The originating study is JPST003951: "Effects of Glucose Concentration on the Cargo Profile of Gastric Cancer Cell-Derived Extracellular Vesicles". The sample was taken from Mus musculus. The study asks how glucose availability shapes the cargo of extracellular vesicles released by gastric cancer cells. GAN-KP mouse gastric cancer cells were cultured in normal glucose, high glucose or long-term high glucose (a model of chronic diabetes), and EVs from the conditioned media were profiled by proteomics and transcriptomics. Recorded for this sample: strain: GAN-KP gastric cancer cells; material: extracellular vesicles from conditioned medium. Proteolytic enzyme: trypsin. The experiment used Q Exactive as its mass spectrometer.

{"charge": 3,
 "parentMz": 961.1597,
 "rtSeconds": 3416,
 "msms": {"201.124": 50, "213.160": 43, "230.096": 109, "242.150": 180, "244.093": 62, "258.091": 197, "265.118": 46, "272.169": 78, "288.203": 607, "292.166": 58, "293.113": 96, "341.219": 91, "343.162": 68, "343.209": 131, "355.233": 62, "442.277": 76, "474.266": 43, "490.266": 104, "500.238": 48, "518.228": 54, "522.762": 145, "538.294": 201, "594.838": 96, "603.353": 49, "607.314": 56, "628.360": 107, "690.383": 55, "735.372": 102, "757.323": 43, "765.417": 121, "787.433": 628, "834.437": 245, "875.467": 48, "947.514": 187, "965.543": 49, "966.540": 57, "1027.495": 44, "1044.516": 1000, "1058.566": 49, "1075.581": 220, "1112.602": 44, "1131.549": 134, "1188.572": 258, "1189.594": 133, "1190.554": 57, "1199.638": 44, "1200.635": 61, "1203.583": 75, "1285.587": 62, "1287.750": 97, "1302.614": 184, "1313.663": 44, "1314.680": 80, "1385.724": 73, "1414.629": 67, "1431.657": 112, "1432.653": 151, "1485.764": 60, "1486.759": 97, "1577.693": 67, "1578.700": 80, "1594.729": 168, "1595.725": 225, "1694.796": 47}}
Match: LSYKDQVLQLVYENGSPC[Carbamidomethyl]PSLSDLR
Estimated confidence: 0.99
Modifications: carbamidomethylation on C18; Molecular formula: C126H201N33O42S; Bond coverage: 18 of 24; Source protein: Cation-independent mannose-6-phosphate receptor (Igf2r, Q07113); Precursor neutral mass: 2880.457 Da
Peaks accounted for: 288.203 is y2, 490.266 is y4, 603.353 is y5, 690.383 is y6, 787.433 is y7, 1044.516 is y9, 522.762 is y9²⁺, 1131.549 is y10, 1188.572 is y11, 1302.614 is y12, 1431.657 is y13, 1594.729 is y14, 201.124 is b2, 607.314 is b5, 735.372 is b6, 834.437 is b7, 947.514 is b8, 474.266 is b8²⁺, 1075.581 is b9, 538.294 is b9²⁺, 594.838 is b10²⁺, 1027.495 is y9-NH3, 1285.587 is y12-NH3, 1414.629 is y13-NH3, 1577.693 is y14-NH3, 1058.566 is b9-NH3, 213.160 is internal VL, 230.096 is internal PC[Carbamidomethyl]-CO, 242.150 is internal LQ, 244.093 is internal DQ, 258.091 is internal PC[Carbamidomethyl], 265.118 is internal YE-CO, 292.166 is internal YK, 293.113 is internal YE, 341.219 is internal QVL, 343.162 is internal DQV, 355.233 is internal LQL, 500.238 is internal PSLSD, 1432.653 is y13+i, 1578.700 is y14-NH3+i, 1595.725 is y14+i